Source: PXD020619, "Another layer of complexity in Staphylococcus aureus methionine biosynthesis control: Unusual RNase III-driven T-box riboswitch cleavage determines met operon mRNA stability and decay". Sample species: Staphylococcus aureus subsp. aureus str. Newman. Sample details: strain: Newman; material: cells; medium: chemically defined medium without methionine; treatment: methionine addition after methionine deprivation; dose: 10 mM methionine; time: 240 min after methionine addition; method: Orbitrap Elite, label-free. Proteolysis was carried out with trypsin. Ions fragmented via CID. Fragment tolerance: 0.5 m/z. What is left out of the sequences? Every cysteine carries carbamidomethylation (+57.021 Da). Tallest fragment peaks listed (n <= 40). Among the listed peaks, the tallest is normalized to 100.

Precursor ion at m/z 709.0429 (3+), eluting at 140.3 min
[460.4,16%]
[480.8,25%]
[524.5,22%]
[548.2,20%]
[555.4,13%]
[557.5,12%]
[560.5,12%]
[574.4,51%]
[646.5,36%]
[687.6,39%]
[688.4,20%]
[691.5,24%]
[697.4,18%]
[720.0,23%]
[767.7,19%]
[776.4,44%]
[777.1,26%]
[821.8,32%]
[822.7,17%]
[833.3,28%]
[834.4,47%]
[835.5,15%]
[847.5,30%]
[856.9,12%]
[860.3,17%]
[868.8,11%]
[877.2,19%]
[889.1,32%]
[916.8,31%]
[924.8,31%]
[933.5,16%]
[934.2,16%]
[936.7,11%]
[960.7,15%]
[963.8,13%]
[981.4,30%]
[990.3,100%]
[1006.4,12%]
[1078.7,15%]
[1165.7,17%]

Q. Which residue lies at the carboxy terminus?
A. Lysine (K).

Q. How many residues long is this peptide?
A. Length: 18 residues.

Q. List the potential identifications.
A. SRPTIYEISDEFLNSIIK (prob. 99%)

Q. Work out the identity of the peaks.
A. 460.4 y4 | 480.8 b8++ | 524.5 b9++ | 555.4 b5 | 574.4 y5 | 646.5 b11++ | 687.6 y6 | 688.4 y6 M+1 | 720.0 b12++ | 776.4 b13++ | 834.4 y7 | 835.5 y7 M+1 | 847.5 b7 | 877.2 b15++ | 933.5 b16++ | 960.7 b8 | 963.8 y8 | 990.3 b17++ | 1078.7 y9 | 1165.7 y10

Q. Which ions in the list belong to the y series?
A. y4, y5, y6, y7, y8, y9 and y10.

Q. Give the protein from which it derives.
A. Uncharacterized protein (NWMN_1504, A0A0H3K8G4), residues 389 to 406.